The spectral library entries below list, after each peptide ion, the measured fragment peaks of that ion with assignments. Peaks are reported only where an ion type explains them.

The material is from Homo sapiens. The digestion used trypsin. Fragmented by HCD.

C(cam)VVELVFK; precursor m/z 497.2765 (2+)
120.081[1212] [imm F]
129.103[1311] [y1-H2O]
130.087[691] [y1-NH3]
133.043[2125] [a1]
147.113[1471] [y1]
185.165[317] [internal-LV-CO]
201.124[325] [internal-VE-CO]
213.160[365] [internal-LV]
229.119[2050] [internal-VE]
232.112[9999] [a2]
243.134[626] [internal-EL]
260.106[1794] [b2]
276.172[436] [y2-H2O]
294.181[3697] [y2]
324.192[388] [internal-VEL-H2O]
328.187[425] [internal-VVE]
342.203[3044] [internal-VEL]
359.174[379] [b3]
393.250[1206] [y3]
441.271[848] [internal-VVEL]
470.208[356] [b4-H2O]
489.271[342] [internal-ELVF]
506.335[1342] [y4]
635.377[1103] [y5]
734.446[3341] [y6]
833.512[433] [y7]
How sure: 99%